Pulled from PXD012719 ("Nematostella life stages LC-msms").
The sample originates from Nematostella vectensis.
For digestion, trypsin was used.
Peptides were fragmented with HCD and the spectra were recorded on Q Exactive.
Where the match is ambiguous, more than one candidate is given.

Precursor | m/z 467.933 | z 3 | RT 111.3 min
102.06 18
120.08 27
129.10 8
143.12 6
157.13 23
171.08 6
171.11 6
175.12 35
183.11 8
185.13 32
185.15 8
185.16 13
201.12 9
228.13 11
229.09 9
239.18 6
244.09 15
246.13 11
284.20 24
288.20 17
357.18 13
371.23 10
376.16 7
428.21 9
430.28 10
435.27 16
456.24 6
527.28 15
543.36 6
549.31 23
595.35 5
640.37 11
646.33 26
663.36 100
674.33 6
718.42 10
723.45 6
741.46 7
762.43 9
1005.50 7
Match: IAVINEVNNFLR (99%)
Modifications: none; Formula: C63H104N18O18; Theoretical neutral mass: 1400.7776 Da; Explained intensity: 74%; Cleavages seen: 9 of 11; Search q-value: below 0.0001; Neutral mass: 1400.777 Da; Order not shown by the fragments: I1-A2, N5-E6
Fragment annotation: 102.06: imm(E), 120.08: imm(F), 143.12: internal-AV-CO, 157.13: a2, 171.11: internal-AV, 175.12: y1, 185.13: b2, 228.13: internal-IN, 229.09: internal-NN, 244.09: internal-NE, 284.20: b3, 288.20: y2, 357.18: internal-INE, 376.16: internal-NNF, 435.27: y3, 456.24: internal-VINE, 549.31: y4, 640.37: b6, 646.33: y5-NH3, 663.36: y5, 762.43: y6, 1005.50: y8